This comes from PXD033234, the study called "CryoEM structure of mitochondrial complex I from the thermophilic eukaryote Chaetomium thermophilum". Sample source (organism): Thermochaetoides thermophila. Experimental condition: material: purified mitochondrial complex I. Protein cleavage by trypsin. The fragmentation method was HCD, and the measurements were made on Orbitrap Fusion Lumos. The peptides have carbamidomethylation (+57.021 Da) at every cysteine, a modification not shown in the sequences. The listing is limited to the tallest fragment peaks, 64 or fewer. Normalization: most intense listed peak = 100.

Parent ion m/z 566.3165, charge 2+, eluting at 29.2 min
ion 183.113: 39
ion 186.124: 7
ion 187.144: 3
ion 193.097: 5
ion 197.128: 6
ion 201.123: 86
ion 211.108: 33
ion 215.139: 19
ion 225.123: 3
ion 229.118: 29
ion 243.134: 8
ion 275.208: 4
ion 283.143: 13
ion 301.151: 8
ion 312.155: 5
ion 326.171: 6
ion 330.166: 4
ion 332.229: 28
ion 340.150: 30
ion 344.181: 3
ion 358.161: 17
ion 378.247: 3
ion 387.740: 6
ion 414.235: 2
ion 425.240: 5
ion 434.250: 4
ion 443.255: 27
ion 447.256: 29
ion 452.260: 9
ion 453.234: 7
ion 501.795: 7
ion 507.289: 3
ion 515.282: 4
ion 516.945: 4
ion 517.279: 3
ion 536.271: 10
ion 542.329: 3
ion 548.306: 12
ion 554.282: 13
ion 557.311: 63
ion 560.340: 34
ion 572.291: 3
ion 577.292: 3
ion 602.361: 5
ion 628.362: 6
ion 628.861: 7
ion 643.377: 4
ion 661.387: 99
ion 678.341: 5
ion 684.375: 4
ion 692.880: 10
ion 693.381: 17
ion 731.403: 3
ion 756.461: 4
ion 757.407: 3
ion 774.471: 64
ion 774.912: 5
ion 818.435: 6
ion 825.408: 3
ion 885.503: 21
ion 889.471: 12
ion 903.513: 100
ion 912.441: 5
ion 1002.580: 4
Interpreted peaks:
186.12	internal GK
187.14	internal LT-CO
197.13	internal LT-H2O
201.12	a2
211.11	b2-H2O
215.14	internal LT
225.12	internal EL-H2O
229.12	b2
243.13	internal EL
275.21	y2
301.15	internal DGK
326.17	internal ELT-H2O
330.17	a3
332.23	y3
340.15	b3-H2O
344.18	internal ELT
358.16	b3
387.74	y7++
414.24	internal IDGK
443.26	y8-H2O++
447.26	y4
452.26	y8++
453.23	b4-H2O
501.80	y9++
542.33	y5-H2O
554.28	b5-H2O
557.31	parent-H2O++
560.34	y5
572.29	b5
643.38	y6-H2O
661.39	y6
756.46	y7-H2O
774.47	y7
885.50	y8-H2O
903.51	y8
1002.58	y9
Candidate: EVELTIDGKK, very high
Intensity explained: 80% | From protein: NADH-ubiquinone oxidoreductase 78 kDa subunit, mitochondrial (CTHT_0005960, G0RYA1) | Species: Chaetomium thermophilum | Measured neutral mass: 1130.618 Da | Termini: one end was not made by the enzyme | Residues whose order the peaks leave open: none